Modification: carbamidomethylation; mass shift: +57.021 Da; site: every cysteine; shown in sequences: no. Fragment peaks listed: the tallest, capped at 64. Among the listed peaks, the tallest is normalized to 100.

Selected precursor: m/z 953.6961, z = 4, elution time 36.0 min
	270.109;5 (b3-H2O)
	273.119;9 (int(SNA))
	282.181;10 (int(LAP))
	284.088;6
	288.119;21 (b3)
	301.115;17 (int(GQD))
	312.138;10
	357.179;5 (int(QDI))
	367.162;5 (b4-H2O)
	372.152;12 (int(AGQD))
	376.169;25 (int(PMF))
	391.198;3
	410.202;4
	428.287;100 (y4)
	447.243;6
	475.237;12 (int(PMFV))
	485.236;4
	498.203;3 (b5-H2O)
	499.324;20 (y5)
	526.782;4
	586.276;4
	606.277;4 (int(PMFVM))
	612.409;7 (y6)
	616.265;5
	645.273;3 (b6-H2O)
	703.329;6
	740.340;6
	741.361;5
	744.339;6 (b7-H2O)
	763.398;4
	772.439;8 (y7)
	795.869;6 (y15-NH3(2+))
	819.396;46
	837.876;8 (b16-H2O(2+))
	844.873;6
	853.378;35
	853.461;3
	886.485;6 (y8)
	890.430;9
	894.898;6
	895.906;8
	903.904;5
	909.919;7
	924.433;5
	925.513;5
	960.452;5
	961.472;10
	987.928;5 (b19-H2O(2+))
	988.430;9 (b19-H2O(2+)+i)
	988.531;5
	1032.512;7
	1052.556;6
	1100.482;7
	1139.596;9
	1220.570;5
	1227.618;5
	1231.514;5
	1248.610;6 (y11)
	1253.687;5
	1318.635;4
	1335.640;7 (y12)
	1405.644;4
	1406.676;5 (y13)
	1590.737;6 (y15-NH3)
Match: DATPMFVMGVNHASYAGQDIVSNASCTTNCLAPIAK
Confidence: 90%
Elemental formula: C161H255N45O54S4 | Share of listed intensity explained: 54% | Backbone bonds with an ion: 9 of 35 | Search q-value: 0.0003 | Protein: Glyceraldehyde-3-phosphate dehydrogenase (gapA, G9BXQ4) | Position in protein: 125-160 | Organism: Vibrio anguillarum | Order not fixed by the main ion series: D1-T3, P4-N23, C26-T28, P33-K36

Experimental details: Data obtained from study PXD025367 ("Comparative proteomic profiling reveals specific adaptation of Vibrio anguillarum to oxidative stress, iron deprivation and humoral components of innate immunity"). Species: Vibrio anguillarum. Digestion: trypsin. Spectra were recorded on Q Exactive using HCD fragmentation.